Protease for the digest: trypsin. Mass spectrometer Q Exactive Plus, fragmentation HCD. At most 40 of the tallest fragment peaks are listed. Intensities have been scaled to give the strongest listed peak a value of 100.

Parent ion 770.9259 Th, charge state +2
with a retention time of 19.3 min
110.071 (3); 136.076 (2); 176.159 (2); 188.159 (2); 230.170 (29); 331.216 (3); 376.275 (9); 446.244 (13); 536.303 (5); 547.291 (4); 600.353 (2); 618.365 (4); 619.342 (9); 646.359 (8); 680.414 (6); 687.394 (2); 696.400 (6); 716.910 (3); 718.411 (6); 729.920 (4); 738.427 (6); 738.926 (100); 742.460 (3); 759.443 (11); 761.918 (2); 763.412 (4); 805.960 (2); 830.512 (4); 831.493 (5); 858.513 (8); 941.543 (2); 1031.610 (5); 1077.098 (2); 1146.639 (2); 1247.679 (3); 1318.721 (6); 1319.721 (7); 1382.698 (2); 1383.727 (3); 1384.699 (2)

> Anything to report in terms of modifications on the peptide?
Yes. What should be reported: a TMT 6/10/11-plex tag on the N-terminus, oxidation on M7, carbamidomethylation on C8 and a TMT 6/10/11-plex tag on K9.

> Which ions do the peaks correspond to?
{"intact tag": 230.170, "b(1)": 331.216, "y(1)": 376.275, "b(2)": 446.244, "y(2)": 536.303, "b(3)": 547.291, "a(4)": 618.365, "y(3)-CH4SO": 619.342, "b(4)": 646.359, "y(4)-CH4SO": 718.411, "parent-CH4SO++": 738.926, "b(5)": 759.443, "parent-H2O++": 761.918, "a(6)": 830.512, "y(5)-CH4SO": 831.493, "b(6)": 858.513, "b(7)-CH4SO": 941.543, "y(7)-CH4SO": 1031.610, "y(8)-CH4SO": 1146.639}

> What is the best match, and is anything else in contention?
(tmt)-TDTVLVM(ox)C(cam)K(tmt), 99%

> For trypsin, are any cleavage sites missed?
No missed sites.

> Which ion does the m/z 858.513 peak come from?
m/z: 858.513 | Ion: b(6) | Description: the first 6 residues (TDTVLV), charge 1+

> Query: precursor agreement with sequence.
Compared with the calculated m/z (770.9276), the error amounts to -2.2 ppm.

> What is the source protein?
Calcyclin-binding protein (CACYBP, A0A8V0YGN9), residues 186 to 194.